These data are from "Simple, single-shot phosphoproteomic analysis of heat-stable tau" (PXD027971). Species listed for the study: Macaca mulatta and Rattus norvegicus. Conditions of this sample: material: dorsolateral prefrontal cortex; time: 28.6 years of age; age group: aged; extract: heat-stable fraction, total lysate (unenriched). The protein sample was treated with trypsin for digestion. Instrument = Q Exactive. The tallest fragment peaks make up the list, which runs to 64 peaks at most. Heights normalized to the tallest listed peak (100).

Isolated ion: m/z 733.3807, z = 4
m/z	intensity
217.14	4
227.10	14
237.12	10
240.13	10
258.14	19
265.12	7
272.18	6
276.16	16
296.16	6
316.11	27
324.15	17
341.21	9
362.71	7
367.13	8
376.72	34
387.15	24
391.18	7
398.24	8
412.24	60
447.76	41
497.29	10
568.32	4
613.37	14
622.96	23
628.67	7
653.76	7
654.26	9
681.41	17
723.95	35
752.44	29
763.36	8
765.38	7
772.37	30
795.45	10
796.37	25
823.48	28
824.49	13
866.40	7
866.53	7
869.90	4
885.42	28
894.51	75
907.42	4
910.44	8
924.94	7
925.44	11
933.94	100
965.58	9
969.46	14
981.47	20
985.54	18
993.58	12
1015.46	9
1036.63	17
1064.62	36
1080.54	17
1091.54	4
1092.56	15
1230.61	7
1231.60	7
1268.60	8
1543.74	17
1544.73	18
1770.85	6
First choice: VRPGSALAAAVAPPEPSEPVRDVSWDEK
ID confidence: 0.90
Could also be: -
Error: +0.1 ppm
Explained intensity: 64%
Backbone bonds with an ion: 13 of 27
Protein: G protein-regulated inducer of neurite outgrowth 1 (GPRIN1, H9FPJ5)
Taxon: Macaca mulatta
Labelled peaks:
int PE 227.10
y2-18 258.14
y2 276.16
int PPE 324.15
b7^2 341.21
b8^2 376.72
y3 391.18
b9^2 412.24
b10^2 447.76
b11^2 497.29
b6 568.32
y16^3 622.96
b8 752.44
y6 763.36
y13^2 772.37
b9 823.48
a10 866.53
y15^2 885.42
b10 894.51
y16-18^2 924.94
y16-17^2 925.44
y16^2 933.94
y17^2 969.46
b11 993.58
a12 1036.63
b12 1064.62
y10 1230.61
y10 iso1 1231.60
y13 1543.74
y13 iso1 1544.73